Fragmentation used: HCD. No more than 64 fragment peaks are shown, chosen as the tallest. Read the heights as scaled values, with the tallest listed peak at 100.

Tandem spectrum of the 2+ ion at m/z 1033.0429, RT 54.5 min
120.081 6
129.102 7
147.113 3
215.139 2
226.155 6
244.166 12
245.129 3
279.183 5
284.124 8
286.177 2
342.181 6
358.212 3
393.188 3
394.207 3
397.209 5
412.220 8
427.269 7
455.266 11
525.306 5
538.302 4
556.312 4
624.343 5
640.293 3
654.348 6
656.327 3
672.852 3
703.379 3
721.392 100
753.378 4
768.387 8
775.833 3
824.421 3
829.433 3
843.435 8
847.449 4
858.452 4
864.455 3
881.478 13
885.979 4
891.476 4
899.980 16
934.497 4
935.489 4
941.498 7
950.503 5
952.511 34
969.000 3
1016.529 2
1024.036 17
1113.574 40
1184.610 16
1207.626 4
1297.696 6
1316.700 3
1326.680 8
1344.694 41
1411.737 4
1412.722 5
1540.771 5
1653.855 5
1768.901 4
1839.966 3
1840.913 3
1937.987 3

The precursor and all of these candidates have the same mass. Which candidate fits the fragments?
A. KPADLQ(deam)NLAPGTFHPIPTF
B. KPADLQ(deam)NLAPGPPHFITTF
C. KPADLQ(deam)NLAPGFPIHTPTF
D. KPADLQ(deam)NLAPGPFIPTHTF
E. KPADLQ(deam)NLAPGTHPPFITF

E
The b and y ion matches total 20 for A, 18 for B, 18 for C, 18 for D and 25 for E.

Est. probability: 95%
Marked peaks:
120.081,F immonium
215.139,int(IT)
226.155,b2
245.129,int(PF)
279.183,b3-H2O
284.124,int(PAD)
342.181,int(PPF)
358.212,int(PFI)
393.188,int(PGTH)
394.207,b4-H2O
397.209,int(PADL)
412.220,b4
455.266,int(PPFI)
525.306,b5
556.312,int(PPFIT)
624.343,y5
640.293,int(PADLQ(deam)N)
654.348,b6
672.852,b13(2+)
703.379,y6-H2O
721.392,y6
768.387,b7
843.435,b16(2+)
858.452,y7
864.455,b8-NH3
881.478,b8
891.476,b17-NH3(2+)
899.980,b17(2+)
934.497,b9-H2O
935.489,b9-NH3
941.498,y8-H2O
950.503,b18(2+)
952.511,b9
969.000,y18(2+)
1016.529,y9
1024.036,precursor-H2O(2+)
1113.574,y10
1184.610,y11
1207.626,b12
1297.696,y12
1316.700,a13
1326.680,b13-H2O
1344.694,b13
1411.737,y13
1540.771,y14
1653.855,y15
1768.901,y16